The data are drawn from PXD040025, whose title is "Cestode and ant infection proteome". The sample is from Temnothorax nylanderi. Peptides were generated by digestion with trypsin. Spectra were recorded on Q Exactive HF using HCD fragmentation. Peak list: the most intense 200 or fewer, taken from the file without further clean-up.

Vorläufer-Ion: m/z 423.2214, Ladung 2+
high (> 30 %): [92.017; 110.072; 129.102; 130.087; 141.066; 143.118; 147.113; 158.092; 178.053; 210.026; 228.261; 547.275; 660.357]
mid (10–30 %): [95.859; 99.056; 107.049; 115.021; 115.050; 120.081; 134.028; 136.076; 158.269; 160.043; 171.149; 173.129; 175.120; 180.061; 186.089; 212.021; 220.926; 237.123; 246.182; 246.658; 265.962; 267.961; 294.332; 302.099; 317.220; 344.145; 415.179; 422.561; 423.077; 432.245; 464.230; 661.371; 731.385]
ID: NALDDAVK [good, 90%]; or NAIDVGEK [speculative, 5%]
Another sequence also explains some of the peaks.
Elemental formula: C35H60N10O14 | Intensity explained: 39% | Bond coverage: 7 of 7 | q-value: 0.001 | Precursor neutral mass: 844.428 Da | Residues whose order the peaks leave open: none
Peak assignments (top candidate):
129.102 → y1-H2O
130.087 → y1-NH3
147.113 → y1
158.092 → a2
186.089 → b2
246.182 → y2
302.099 → int DDA
317.220 → y3
344.145 → int LDD
432.245 → y4
547.275 → y5
660.357 → y6
731.385 → y7